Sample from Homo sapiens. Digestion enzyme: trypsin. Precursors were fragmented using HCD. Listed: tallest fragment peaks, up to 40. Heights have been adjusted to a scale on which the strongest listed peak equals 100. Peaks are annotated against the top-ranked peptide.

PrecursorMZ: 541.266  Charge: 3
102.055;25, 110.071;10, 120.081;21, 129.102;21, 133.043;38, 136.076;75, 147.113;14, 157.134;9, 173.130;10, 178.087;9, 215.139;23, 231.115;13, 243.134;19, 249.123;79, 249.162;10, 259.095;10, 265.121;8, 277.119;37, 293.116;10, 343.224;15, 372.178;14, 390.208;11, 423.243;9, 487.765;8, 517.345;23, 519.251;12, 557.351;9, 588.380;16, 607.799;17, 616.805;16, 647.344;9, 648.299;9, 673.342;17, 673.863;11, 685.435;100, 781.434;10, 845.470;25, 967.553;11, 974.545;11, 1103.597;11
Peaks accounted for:
y1 +K 147.11
y4 +TLR 517.35
y5 +A 588.38
y6 +P 685.44
y6 2+ 343.22
y7 +C(cam) 845.47
y7 2+ 423.24
y8 2+ +E 487.77
y10 2+ +EE 616.81
y11 2+ +L 673.34
b2 +(ac)-AY 277.12
b3 +L 390.21
b4 +E 519.25
b5 +E 648.30
y1-H2O 129.10
y10-H2O 2+ 607.80
a2 249.12
int(TL) 215.14
int(LE) 243.13
int(EE) 259.10
int(LEE) 372.18
immonium E 102.06
immonium C(cam) 133.04
immonium Y 136.08
Putative peptide: (ac)-AYLEEEC(cam)PATLRK
Confidence in the match: near certain
Molecular formula: C70H112N18O24S
Monoisotopic mass: 1620.7818 Da
Bonds covered: 9 of 12
Protein match: Zinc-alpha-2-glycoprotein (AZGP1, P25311)
Species: Homo sapiens
Observed mass: 1620.776 Da
Residues the ladder does not order: A1-Y2, T10-R12